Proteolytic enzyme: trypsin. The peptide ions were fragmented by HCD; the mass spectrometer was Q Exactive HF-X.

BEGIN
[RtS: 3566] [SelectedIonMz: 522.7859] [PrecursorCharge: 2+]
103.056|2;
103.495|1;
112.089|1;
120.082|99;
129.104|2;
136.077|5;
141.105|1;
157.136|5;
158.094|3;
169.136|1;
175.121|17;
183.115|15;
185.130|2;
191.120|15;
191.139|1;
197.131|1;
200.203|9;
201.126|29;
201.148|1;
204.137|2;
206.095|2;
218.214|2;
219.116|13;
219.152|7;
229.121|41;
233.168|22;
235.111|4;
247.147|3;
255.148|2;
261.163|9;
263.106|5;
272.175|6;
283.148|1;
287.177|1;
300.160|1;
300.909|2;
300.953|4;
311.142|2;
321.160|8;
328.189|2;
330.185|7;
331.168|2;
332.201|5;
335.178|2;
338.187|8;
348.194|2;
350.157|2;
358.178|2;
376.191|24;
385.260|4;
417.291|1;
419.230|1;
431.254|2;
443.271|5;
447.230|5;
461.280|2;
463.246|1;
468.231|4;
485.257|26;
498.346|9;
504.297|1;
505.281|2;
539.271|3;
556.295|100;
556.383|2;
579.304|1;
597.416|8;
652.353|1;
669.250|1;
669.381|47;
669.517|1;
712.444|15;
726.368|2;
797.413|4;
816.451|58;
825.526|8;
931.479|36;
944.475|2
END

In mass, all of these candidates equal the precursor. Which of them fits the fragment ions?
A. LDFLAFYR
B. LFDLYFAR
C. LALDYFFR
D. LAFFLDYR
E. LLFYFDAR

LDFLAFYR (A). Ion matches (b and y): 9 for A, 6 for B, 3 for C, 5 for D and 2 for E.

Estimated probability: 0.99
Assignments: [(112.09, "R-NH3 immonium"), (120.08, "F immonium"), (136.08, "Y immonium"), (157.14, "int(LA-CO)"), (158.09, "y1-NH3"), (175.12, "y1"), (185.13, "int(LA)"), (201.13, "a2"), (229.12, "b2"), (233.17, "int(FL-CO)"), (235.11, "int(DF-CO)"), (261.16, "int(FL)"), (263.11, "int(DF)"), (283.15, "int(FY-CO)"), (311.14, "int(FY)"), (321.16, "y2-NH3"), (338.19, "y2"), (348.19, "a3"), (358.18, "b3-H2O"), (376.19, "b3"), (468.23, "y3-NH3"), (485.26, "y3"), (539.27, "y4-NH3"), (556.30, "y4"), (652.35, "y5-NH3"), (669.38, "y5"), (816.45, "y6"), (931.48, "y7")]
Probably mixed in: AFIDVLIPR [z=2] - b2 219.12, y2 272.18, b3 332.20, y3 385.26, b4 447.23, y4 498.35, y5 597.42, y6 712.44, y7 825.53